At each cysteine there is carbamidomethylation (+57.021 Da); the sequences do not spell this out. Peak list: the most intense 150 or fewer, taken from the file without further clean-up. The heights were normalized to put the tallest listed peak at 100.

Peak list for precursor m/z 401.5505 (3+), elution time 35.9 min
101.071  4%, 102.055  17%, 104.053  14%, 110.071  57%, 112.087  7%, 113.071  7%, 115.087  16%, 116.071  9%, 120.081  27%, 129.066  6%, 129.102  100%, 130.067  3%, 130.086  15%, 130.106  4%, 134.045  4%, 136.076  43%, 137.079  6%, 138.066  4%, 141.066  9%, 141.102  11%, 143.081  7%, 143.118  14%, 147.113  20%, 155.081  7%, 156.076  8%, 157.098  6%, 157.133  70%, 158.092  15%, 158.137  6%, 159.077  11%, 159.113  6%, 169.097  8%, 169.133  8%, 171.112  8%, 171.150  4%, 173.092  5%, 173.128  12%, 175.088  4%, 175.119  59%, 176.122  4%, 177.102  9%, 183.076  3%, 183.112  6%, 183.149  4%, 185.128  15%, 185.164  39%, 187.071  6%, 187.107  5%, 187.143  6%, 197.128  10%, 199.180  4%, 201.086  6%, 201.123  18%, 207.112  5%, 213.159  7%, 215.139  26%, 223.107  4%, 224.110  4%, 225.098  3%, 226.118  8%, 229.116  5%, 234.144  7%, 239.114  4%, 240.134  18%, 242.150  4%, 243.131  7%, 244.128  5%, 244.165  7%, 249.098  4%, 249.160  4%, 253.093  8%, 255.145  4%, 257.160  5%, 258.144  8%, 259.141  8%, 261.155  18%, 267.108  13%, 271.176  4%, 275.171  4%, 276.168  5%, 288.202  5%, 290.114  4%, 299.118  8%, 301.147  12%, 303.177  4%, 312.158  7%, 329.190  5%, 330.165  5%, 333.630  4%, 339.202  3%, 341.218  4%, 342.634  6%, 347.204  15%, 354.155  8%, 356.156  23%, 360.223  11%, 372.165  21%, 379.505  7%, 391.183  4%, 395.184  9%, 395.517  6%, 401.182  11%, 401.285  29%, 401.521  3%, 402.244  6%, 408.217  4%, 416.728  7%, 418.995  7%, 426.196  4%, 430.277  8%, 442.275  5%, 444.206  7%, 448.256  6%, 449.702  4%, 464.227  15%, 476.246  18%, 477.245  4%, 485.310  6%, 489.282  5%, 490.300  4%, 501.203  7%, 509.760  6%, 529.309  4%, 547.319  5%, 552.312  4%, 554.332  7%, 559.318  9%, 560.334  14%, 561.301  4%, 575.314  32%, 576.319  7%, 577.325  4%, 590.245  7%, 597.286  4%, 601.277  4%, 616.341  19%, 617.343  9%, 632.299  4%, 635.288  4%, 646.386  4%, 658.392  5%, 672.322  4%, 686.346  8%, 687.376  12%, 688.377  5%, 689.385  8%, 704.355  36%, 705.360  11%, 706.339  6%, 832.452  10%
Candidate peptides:
- ALGEKEVEATR	99%
PTMs: none
Chemical formula: C50H87N15O19
Monoisotopic mass: 1201.6303 Da
Intensity explained: 24%
Specificity: one end was not made by the enzyme
Order taken from the database: A1-L2
Peak labels: 102.06: imm E | 112.09: imm R-NH3 | 157.13: a_2 | 158.09: y_1-NH3 | 158.14: a_2 13C | 175.12: y_1 | 176.12: y_1 13C | 185.13: b_2 | 242.15: b_3 | 259.14: y_2-NH3 | 276.17: y_2 | 329.19: y_3-H2O | 347.20: y_3 | 408.22: y_7-NH3²⁺ | 416.73: y_7²⁺ | 444.21: internal GEKE | 476.25: y_4 | 509.76: y_9²⁺ | 575.31: y_5 | 576.32: y_5 13C | 577.33: y_5 13C2 | 686.35: y_6-H2O | 704.36: y_6 | 705.36: y_6 13C | 832.45: y_7

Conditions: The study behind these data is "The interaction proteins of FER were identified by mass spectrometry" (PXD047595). The sample was prepared from Arabidopsis thaliana. The peptides come from proteins digested with trypsin. Instrument: Q Exactive Plus, HCD.